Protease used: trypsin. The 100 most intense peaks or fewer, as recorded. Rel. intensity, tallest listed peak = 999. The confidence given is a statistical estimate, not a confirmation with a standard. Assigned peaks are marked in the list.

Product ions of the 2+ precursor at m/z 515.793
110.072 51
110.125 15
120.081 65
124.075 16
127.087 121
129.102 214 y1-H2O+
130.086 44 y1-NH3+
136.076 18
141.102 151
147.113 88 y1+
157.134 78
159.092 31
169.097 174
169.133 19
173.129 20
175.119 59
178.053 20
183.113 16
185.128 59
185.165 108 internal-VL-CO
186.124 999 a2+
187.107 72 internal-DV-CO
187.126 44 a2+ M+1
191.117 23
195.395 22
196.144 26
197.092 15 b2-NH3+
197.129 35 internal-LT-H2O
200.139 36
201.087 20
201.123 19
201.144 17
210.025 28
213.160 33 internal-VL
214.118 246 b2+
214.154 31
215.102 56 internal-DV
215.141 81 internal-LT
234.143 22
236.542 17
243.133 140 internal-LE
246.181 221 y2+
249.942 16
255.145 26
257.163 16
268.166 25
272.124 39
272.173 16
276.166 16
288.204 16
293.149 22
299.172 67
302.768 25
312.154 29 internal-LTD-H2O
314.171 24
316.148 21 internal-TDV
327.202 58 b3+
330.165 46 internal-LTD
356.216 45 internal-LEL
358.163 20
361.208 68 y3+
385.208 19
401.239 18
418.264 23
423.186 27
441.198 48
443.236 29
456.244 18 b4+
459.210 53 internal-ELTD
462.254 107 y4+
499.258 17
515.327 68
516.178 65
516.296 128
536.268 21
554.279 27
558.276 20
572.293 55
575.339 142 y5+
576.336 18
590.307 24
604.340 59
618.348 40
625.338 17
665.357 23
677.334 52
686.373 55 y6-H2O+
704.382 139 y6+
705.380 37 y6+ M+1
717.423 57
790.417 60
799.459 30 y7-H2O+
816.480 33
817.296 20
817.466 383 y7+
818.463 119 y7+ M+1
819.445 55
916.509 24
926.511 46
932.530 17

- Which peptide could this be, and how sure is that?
  NVLELTDVK
Estimated probability: 99%
Runners-up: none

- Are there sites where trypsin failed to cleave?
  Zero.